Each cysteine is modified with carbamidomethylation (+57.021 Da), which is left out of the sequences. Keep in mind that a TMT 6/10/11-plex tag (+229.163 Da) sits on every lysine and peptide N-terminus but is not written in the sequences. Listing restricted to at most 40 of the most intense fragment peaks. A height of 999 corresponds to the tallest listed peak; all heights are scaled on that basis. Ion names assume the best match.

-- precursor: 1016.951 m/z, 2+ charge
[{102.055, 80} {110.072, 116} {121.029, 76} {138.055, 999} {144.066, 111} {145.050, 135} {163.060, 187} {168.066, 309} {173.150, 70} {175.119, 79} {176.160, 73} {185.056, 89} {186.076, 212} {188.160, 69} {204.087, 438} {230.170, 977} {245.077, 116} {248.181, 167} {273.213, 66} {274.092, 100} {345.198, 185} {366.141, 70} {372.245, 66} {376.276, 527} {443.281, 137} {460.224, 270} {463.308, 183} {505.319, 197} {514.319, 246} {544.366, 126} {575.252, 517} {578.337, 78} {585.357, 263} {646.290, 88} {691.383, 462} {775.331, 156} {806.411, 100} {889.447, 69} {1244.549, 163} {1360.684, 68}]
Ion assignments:
| m/z | ion |
|---|---|
| 376.276 | y1 +K |
| 505.319 | y2 +E |
| 691.383 | y4 +GE |
| 806.411 | y5 +D |
| 345.198 | b1 +D |
| 460.224 | b2 +D |
| 575.252 | b3 +D |
| 646.290 | b4 +A |
| 775.331 | b5 +E |
| 889.447 | y6-H3PO4 |
| 1360.684 | y11-H3PO4 |
| 1244.549 | b10-H3PO4 |
| 102.055 | imm. E |
| 230.170 | intact tag |
What it could be:
1) DDDAETGLT[+79.9663]DGEEK (about even, 55%)
2) DDDAET[+79.9663]GLTDGEEK (about even, 45%)
Protein: Synaptotagmin-1 (SYT1, P21579)
Taxon: Homo sapiens

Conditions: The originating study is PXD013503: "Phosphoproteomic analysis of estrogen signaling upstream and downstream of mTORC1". Species: Homo sapiens. Data were collected on Q Exactive.